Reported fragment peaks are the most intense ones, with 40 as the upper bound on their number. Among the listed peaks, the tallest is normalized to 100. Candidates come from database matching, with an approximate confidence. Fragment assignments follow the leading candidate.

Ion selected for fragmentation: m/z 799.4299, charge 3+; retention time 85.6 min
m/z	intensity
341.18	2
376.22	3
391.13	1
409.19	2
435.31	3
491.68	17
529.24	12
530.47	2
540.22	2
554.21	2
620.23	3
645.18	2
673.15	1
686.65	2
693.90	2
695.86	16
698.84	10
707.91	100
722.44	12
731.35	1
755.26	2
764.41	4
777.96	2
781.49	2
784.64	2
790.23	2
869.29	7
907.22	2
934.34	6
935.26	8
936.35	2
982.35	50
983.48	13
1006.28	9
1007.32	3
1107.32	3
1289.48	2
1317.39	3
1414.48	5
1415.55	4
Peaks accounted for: {"376.22": "y1+", "620.23": "y3+", "935.26": "y6+", "1006.28": "y7+", "1107.32": "y8+", "554.21": "y8++", "1317.39": "y10+", "1414.48": "y11+", "707.91": "y11++", "764.41": "y12++", "934.34": "y15++", "529.24": "b3+", "755.26": "b5+", "869.29": "b6+", "982.35": "b7+", "491.68": "b7++", "1289.48": "b10+", "695.86": "b11++", "698.84": "y11-H2O++", "686.65": "b11-H2O++", "722.44": "b12-H2O++", "936.35": "y6+ iso1", "983.48": "b7+ iso1", "1007.32": "y7+ iso1", "1415.55": "y11+ iso1"}
First choice: [+229.1629]-DAIPENLPPLTAD[-18.0106]FAEDK[+229.1629]
Match probability: 50%
Close rivals: [+229.1629]-DAIPENLPPLTADFAED[-18.0106]K[+229.1629] 20%; [+229.1629]-DAIPENLPPLTADFAE[-18.0106]DK[+229.1629] 10%
The site of the modification is ambiguous.

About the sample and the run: The sample comes from Mus musculus. Peptides were produced with trypsin as the protease. The spectra were recorded with CID fragmentation. Fragment tolerance: 0.5 m/z.